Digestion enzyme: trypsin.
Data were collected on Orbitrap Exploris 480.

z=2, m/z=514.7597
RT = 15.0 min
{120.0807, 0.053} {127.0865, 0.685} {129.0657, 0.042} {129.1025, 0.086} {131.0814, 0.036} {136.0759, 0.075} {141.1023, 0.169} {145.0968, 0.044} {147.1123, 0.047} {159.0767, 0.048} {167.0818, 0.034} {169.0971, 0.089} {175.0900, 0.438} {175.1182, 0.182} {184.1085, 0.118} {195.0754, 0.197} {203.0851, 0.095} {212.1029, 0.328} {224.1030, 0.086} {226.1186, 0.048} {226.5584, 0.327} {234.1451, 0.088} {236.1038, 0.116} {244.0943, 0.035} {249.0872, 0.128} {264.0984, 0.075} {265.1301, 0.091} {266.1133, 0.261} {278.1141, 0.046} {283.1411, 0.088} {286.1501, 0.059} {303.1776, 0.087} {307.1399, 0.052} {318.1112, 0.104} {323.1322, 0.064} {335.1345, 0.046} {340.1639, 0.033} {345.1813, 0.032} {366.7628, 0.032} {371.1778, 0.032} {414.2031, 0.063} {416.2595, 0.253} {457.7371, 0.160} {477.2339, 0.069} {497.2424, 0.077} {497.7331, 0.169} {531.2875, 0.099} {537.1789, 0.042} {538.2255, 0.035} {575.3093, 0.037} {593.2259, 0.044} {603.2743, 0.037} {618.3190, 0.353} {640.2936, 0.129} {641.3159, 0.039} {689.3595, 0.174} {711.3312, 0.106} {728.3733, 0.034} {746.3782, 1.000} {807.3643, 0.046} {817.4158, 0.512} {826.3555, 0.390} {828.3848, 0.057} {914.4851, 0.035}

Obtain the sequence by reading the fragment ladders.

For precursor m/z 514.7597 and charge 2+: neutral mass 1027.505 Da.

Start at 19.018 (water plus a proton) and follow the y series from the C-terminus:
y1 175.1182: +156.1004 = R
y2 303.1776: +128.0594 = Q
y3 416.2595: +113.0819 = L/I
y4 531.2875: +115.0280 = D
y5 618.3190: +87.0315 = S
y6 689.3595: +71.0405 = A
y7 746.3782: +57.0187 = G
y8 817.4158: +71.0376 = A
From the last y ion up to MH+: 211.10 = possibly N + P (order not shown)

b ions in order from the N-terminus, measured from a proton (1.007):
b2 212.1029: +211.0956 = possibly N + P (order not shown)
b3 283.1411: +71.0382 = A
b4 340.1639: +57.0228 = G

From these steps alone: [gap 211.0956]AGASDLQR. Any L could be I.

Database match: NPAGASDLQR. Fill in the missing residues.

- NP: calculated 211.096, observed 211.0956
The whole peptide comes to 1027.505 Da, against 1027.505 measured.

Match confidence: 0.99
Interpreted peaks: 746.3782 = y7+ | 817.4158 = y8+ | 618.3190 = y5+ | 212.1029 = b2+ | 266.1133 = b3-NH3+ | 416.2595 = y3+ | 195.0754 = b2-NH3+ | 175.1182 = y1+ | 689.3595 = y6+ | 141.1023 = int(PA-CO) | 457.7371 = y9++ | 184.1085 = a2+ | 531.2875 = y4+ | 265.1301 = b3-H2O+ | 169.0971 = int(PA) | 283.1411 = b3+ | 303.1776 = y2+ | 323.1322 = b4-NH3+ | 286.1501 = y2-NH3+ | 226.1186 = int(PAG) | 159.0767 = int(AS) | 129.0657 = int(AG) | 131.0814 = int(AS-CO) | 728.3733 = y7-H2O+ | 340.1639 = b4+ | 345.1813 = y6++
Probable second peptide in the scan: AMDAYNESK/2 at m/z 514.72, with 147.1123 = y1+ | 203.0851 = b2+ | 234.1451 = y2+ | 318.1112 = b3+ | 640.2936 = y5+ | 711.3312 = y6+ | 826.3555 = y7+